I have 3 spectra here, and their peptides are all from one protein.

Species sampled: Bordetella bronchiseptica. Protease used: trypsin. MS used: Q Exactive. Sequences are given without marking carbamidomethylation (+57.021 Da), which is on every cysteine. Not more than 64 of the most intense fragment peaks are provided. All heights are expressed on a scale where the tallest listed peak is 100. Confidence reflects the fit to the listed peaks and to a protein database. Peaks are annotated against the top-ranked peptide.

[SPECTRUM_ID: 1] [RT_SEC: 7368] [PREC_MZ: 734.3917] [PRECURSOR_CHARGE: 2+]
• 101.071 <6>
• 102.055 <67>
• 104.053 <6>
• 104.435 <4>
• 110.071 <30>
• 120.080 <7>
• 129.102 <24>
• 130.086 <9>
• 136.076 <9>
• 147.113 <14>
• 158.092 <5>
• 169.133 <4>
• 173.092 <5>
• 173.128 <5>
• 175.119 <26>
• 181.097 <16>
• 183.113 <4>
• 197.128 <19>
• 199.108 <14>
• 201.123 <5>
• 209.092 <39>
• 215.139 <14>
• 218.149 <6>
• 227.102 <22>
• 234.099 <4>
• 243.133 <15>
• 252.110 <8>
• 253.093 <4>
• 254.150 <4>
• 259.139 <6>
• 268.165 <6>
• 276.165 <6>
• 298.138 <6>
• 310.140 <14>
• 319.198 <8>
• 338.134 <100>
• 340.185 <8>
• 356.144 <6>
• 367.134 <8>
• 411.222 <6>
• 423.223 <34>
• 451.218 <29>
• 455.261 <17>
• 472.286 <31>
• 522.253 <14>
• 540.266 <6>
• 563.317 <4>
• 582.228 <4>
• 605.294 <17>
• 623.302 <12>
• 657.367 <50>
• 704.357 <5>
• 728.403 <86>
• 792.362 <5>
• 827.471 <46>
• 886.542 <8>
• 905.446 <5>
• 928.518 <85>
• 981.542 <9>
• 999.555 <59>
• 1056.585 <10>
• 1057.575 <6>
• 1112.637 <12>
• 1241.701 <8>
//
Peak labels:
y1: 175.119
y2: 276.165
y4: 472.286
y6: 657.367
y7: 728.403
y8: 827.471
y9: 928.518
y10: 999.555
y11: 1112.637
b2: 227.102
b3: 356.144
b5: 540.266
y1-NH3: 158.092
y2-NH3: 259.139
y4-NH3: 455.261
y10-H2O: 981.542
b2-H2O: 209.092
b3-H2O: 338.134
b4-H2O: 451.218
b5-H2O: 522.253
b6-H2O: 623.302
a1: 102.055
a2: 199.108
int(PV-CO): 169.133
int(AT): 173.092
int(TV-CO): 173.128
int(TV-H2O): 183.113
int(PV): 197.128
int(TV): 201.123
int(EL-CO): 215.139
int(EL): 243.133
int(PEL): 340.185
int(PELA): 411.222
imm Q: 101.071
Sequence: EPELATVAGQPVTR 0.99
Likely interfering peptide: GGHDNTPIIMLTAK (2+), giving y1 147.113, y2 218.149, b3 252.110, y3 319.198, b4 367.134, y5 563.317, b6 582.228, b8 792.362, y8 886.542, b9 905.446

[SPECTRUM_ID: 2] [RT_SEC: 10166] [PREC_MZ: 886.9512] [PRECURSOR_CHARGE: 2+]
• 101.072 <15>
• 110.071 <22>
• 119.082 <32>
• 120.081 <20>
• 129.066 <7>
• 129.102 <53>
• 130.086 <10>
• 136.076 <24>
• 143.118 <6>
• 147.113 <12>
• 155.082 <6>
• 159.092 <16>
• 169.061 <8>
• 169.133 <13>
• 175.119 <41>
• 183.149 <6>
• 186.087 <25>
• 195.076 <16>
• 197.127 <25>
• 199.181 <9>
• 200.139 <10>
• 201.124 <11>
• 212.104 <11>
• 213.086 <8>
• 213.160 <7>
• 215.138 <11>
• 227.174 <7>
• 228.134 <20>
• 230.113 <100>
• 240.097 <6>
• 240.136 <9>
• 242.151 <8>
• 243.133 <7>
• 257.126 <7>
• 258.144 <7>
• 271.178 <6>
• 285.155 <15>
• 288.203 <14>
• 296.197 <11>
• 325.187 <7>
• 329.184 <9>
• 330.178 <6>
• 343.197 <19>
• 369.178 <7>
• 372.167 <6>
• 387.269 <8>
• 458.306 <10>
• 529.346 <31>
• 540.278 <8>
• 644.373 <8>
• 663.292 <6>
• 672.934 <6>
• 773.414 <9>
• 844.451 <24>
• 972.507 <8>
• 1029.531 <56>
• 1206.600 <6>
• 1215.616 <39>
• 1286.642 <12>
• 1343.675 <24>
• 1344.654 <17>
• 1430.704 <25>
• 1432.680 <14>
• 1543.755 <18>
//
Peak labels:
y1: 175.119
y2: 288.203
y3: 387.269
y4: 458.306
y5: 529.346
y6: 644.373
y7: 773.414
y8: 844.451
y9: 972.507
y10: 1029.531
y11: 1215.616
y12: 1286.642
y13: 1343.675
y14: 1430.704
b2: 230.113
b3: 343.197
y2-NH3: 271.178
b2-H2O: 212.104
b2-NH3: 213.086
b3-H2O: 325.187
b6-H2O: 540.278
int(GA): 129.066
int(GQ): 186.087
int(LS): 201.124
int(VL): 213.160
int(LSG-H2O): 240.136
int(QL): 242.151
int(GQA): 257.126
int(LSG): 258.144
int(QLS): 329.184
int(WGQ): 372.167
imm Q: 101.072
imm W: 159.092
Sequence: TQLSGAWGQAEDAAVLR 0.99

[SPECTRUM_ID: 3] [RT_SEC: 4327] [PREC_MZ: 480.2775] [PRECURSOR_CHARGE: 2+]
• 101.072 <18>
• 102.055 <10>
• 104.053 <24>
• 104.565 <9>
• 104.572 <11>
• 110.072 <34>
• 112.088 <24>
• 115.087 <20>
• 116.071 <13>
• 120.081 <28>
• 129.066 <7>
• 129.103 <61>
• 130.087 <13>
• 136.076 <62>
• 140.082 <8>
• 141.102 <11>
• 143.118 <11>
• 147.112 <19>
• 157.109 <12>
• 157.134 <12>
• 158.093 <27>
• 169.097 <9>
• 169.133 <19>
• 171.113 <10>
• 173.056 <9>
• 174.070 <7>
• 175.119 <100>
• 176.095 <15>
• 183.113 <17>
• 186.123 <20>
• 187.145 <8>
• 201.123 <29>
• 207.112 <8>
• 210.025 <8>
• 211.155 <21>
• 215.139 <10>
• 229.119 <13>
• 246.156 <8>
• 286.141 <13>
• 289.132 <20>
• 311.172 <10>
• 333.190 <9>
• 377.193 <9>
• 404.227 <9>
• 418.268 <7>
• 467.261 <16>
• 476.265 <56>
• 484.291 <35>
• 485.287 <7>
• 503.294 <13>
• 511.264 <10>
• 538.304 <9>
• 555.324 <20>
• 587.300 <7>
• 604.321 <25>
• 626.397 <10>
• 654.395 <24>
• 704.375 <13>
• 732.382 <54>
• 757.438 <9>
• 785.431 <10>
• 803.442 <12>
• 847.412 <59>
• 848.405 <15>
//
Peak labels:
y1: 175.119
y4: 476.265
y6: 704.375
y7: 803.442
b4: 484.291
b5: 555.324
b6: 654.395
b7: 785.431
y1-H2O: 157.109
y1-NH3: 158.093
y2-NH3: 289.132
b4-NH3: 467.261
b5-NH3: 538.304
a6: 626.397
a7: 757.438
imm M: 104.053
imm R-NH3: 112.088
Sequence: RVLDAVMR 0.99
Likely interfering peptide: IDGAQVMAR (2+), giving b2 229.119, y2 246.156, b3 286.141, y3 377.193, y5 604.321, y7 732.382, y8 847.412

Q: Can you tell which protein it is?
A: Periplasmic chaperone PpiD (L490_2826, A0ABR4RAZ9).

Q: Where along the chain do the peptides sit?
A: EPELATVAGQPVTR (39-52), RVLDAVMR (560-567), TQLSGAWGQAEDAAVLR (608-624).

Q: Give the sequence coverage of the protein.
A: 39 of 651 residues, which is 6%.